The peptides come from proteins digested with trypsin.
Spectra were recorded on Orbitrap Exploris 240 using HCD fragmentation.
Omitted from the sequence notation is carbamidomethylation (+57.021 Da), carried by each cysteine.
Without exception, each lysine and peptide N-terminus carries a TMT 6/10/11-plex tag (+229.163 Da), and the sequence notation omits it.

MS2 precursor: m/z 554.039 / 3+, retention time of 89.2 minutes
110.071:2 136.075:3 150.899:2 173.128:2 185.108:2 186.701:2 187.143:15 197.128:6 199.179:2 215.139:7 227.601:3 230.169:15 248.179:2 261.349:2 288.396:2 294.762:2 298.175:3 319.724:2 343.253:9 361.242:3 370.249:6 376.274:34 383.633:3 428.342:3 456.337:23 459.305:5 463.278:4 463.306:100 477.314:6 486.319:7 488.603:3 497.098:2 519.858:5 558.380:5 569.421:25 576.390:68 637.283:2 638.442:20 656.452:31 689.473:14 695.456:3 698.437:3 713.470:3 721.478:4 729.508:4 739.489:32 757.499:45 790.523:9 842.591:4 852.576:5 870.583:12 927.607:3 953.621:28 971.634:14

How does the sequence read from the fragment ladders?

The precursor at m/z 554.039 with charge 3+ has a neutral mass of 1659.095 Da.

We read the y series from the C-terminus, starting from water plus a proton (19.018):
y1 376.274: +357.256 = K(+229.16)
y2 463.306: +87.032 = S
y3 576.390: +113.084 = L/I
y4 689.473: +113.083 = L/I
y5 790.523: +101.050 = T
Mass difference, last y ion to MH+: 869.58 = an unassigned stretch

b ions: N-terminus first, starting mass one proton (1.007):
b1 343.253: +342.246 = L/I with the terminal +229.16
b2 456.337: +113.084 = L/I
b3 569.421: +113.084 = L/I
b4 656.452: +87.031 = S
b5 757.499: +101.047 = T
b6 870.583: +113.084 = L/I
b7 971.634: +101.051 = T

The match is LLLSTLTLLSK (calculated mass 1659.095 Da). The steps do not tell L from I, so the letters chosen there are not shown by the ladders.

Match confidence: 99%
Peak annotations: 187.14 int(TL-CO); 197.13 int(TL-H2O); 215.14 int(TL); 230.17 intact tag; 343.25 b1; 376.27 y1; 428.34 a2; 456.34 b2; 463.31 y2; 558.38 y3-H2O; 569.42 b3; 576.39 y3; 638.44 b4-H2O; 656.45 b4; 689.47 y4; 729.51 a5; 739.49 b5-H2O; 757.50 b5; 790.52 y5; 842.59 a6; 852.58 b6-H2O; 870.58 b6; 953.62 b7-H2O; 971.63 b7